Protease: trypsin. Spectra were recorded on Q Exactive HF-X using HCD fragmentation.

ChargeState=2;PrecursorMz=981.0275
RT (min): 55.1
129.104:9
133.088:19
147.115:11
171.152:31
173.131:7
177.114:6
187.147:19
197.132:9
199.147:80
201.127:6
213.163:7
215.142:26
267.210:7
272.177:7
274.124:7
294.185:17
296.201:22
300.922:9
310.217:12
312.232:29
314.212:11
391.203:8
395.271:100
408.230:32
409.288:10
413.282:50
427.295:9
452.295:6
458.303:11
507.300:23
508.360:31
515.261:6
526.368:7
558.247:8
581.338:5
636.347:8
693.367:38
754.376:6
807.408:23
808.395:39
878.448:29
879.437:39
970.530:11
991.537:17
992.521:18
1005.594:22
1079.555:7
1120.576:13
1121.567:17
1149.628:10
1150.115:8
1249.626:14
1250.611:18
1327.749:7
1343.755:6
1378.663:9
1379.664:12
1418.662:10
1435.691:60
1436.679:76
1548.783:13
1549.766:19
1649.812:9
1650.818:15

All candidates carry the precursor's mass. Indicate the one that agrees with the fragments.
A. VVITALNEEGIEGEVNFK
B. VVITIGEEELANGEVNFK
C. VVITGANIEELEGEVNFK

B - VVITIGEEELANGEVNFK.

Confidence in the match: 0.99
Peak identities: 129.104 is y(1)-H2O; 147.115 is y(1); 171.152 is a(2); 187.147 is IT-CO internal; 197.132 is IT-H2O internal; 199.147 is b(2); 213.163 is VI internal; 215.142 is IT internal; 294.185 is y(2); 296.201 is VIT-H2O internal; 312.232 is b(3); 314.212 is VIT internal; 391.203 is y(3)-NH3; 395.271 is b(4)-H2O; 408.230 is y(3); 413.282 is b(4); 427.295 is VITI internal; 507.300 is y(4); 508.360 is b(5)-H2O; 526.368 is b(5); 636.347 is y(5); 693.367 is y(6); 807.408 is y(7); 878.448 is y(8); 970.530 is b(9); 991.537 is y(9); 1120.576 is y(10); 1249.626 is y(11); 1378.663 is y(12); 1379.664 is y(12) isotope; 1418.662 is y(13)-NH3; 1435.691 is y(13); 1548.783 is y(14); 1649.812 is y(15); 1650.818 is y(15) isotope